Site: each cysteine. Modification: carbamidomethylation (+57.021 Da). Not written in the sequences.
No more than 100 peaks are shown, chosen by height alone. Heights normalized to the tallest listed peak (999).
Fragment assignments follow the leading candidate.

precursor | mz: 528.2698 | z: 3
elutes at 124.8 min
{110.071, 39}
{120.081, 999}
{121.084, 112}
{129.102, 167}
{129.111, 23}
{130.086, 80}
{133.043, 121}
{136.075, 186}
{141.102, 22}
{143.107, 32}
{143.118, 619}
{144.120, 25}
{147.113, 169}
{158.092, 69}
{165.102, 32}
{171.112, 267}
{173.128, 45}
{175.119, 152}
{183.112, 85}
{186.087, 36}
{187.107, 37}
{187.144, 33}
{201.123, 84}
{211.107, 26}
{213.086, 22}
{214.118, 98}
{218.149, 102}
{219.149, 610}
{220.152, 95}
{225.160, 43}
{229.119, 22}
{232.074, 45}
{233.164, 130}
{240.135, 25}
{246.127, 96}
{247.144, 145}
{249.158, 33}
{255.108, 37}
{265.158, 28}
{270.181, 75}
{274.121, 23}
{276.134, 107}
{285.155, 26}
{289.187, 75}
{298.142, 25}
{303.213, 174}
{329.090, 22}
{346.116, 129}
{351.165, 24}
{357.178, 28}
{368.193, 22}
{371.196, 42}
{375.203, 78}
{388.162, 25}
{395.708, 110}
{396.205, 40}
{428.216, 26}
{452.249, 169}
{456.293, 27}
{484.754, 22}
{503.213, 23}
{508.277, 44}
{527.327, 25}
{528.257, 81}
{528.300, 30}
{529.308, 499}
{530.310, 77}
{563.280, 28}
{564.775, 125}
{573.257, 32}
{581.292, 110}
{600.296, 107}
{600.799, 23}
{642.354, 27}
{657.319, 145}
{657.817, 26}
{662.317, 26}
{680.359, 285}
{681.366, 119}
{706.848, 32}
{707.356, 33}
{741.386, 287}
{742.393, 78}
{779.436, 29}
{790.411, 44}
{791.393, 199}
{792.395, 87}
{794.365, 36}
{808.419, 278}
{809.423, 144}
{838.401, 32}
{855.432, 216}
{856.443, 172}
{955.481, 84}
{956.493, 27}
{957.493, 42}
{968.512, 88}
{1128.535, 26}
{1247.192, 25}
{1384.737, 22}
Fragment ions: y1 at 175.119, y2 at 303.213, y4^2 at 265.158, y6 at 741.386, y6^2 at 371.196, y7 at 855.432, y7^2 at 428.216, y8 at 968.512, y8^2 at 484.754, y9 at 1128.535, y9^2 at 564.775, y10^2 at 600.296, y11^2 at 657.319, y12^2 at 706.848, b2 at 171.112, b3 at 270.181, y1-NH3 at 158.092, y7-NH3 at 838.401, a2 at 143.118, internal VNA at 285.155, internal NAC at 346.116, internal CIN at 388.162, imm C(cam) at 133.043, a2 iso1 at 144.120, y10^2 iso1 at 600.799, y11^2 iso1 at 657.817, y12^2 iso1 at 707.356, y6 iso1 at 742.393, y7 iso1 at 856.443
Peptide: GLVNACINPDPEKR (prob. 0.99)
Formula: C66H111N21O22S
Calculated monoisotopic mass: 1581.7933 Da
Error: -3.6 ppm
Bonds covered: 10 of 13
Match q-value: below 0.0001
From protein: NEK6-subfamily protein kinase (TRIADDRAFT_21160, B3RNZ2)
Order not fixed by the main ion series: G1-L2, P9-D10, P11-E12
Another precursor seems to contribute: VFQVEYAAK, 2+, precursor 527.78. Ions: y1 at 147.113, y2 at 218.149, b2 at 247.144, y3 at 289.187, b3 at 375.203, y4 at 452.249, y5 at 581.292, y6 at 680.359, y7 at 808.419, y8 at 955.481

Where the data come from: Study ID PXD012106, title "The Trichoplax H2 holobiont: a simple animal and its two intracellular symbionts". Taxonomy: Trichoplax sp. H2. Proteins were cut into peptides with trypsin. Which instrument and fragmentation? Q Exactive and HCD.